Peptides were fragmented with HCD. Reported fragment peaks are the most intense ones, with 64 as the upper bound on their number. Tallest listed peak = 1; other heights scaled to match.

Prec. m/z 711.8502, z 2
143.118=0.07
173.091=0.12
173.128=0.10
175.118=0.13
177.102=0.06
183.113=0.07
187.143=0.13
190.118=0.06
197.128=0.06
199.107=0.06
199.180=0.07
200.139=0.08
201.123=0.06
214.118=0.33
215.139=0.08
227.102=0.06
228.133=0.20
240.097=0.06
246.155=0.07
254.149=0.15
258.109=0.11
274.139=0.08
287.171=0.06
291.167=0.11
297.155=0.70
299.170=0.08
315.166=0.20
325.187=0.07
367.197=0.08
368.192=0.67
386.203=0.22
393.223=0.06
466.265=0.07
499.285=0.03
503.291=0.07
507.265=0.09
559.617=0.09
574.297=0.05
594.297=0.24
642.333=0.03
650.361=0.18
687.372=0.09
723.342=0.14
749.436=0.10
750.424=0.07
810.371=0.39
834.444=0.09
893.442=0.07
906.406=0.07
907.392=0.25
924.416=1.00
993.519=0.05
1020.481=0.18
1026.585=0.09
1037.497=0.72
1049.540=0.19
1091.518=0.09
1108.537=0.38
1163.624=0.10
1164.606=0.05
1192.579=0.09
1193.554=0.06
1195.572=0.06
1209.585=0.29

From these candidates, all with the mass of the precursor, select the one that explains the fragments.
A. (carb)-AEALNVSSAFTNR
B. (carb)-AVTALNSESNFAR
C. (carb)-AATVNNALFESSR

Candidate B: (carb)-AVTALNSESNFAR.

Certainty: 0.99
Peak identities:
175.12 y(1)
246.16 y(2)
393.22 y(3)
507.27 y(4)
594.30 y(5)
723.34 y(6)
810.37 y(7)
924.42 y(8)
1037.50 y(9)
1108.54 y(10)
1209.59 y(11)
214.12 b(2)
315.17 b(3)
386.20 b(4)
499.29 b(5)
906.41 y(8)-H2O
907.39 y(8)-NH3
1020.48 y(9)-NH3
1091.52 y(10)-NH3
297.16 b(3)-H2O
368.19 b(4)-H2O
287.17 a(3)
173.09 int. TA
173.13 int. VT-CO
183.11 int. VT-H2O
200.14 int. LN-CO
201.12 int. VT
228.13 int. LN
299.17 int. ALN